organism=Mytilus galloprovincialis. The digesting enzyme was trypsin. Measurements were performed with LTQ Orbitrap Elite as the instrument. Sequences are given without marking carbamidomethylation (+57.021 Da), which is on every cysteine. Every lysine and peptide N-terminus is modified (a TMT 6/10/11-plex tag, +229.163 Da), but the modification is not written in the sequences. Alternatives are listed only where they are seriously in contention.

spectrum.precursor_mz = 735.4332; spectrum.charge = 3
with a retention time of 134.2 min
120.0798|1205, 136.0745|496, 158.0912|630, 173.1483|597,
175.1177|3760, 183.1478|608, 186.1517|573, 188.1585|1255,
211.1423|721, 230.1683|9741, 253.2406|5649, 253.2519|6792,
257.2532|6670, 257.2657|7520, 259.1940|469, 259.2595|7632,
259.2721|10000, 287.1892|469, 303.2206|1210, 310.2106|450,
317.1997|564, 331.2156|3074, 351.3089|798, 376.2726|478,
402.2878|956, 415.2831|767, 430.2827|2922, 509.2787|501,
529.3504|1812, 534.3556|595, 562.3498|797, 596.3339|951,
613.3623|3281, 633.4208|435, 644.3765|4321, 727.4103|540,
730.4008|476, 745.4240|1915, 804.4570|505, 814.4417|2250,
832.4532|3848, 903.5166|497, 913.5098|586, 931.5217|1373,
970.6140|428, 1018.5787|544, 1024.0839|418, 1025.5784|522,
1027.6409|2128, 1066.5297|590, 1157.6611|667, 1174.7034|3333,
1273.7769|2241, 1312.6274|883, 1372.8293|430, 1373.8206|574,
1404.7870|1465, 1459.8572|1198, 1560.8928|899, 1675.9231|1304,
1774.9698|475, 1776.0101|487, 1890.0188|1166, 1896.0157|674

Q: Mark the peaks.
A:
imm. F: 120.0798
y1-NH3: 158.0912
y1: 175.1177
whole tag: 230.1683
a1: 303.2206
internal PLV: 310.2106
b1: 331.2156
a2: 402.2878
b2: 430.2827
b3: 529.3504
internal FGK: 562.3498
y5-NH3: 596.3339
y5: 613.3623
b4: 644.3765
b5-H2O: 727.4103
b5: 745.4240
a6: 804.4570
b6-H2O: 814.4417
b6: 832.4532
b7-H2O: 913.5098
b7: 931.5217
y6: 970.6140
y7: 1027.6409
y8: 1174.7034
y9: 1273.7769
y10: 1372.8293

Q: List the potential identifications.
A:
* TVVDTSVVFGKPLVER, probability 99%

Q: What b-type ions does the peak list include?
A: b1, b2, b3, b4, b5, b6 and b7.

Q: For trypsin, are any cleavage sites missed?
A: No missed cleavages.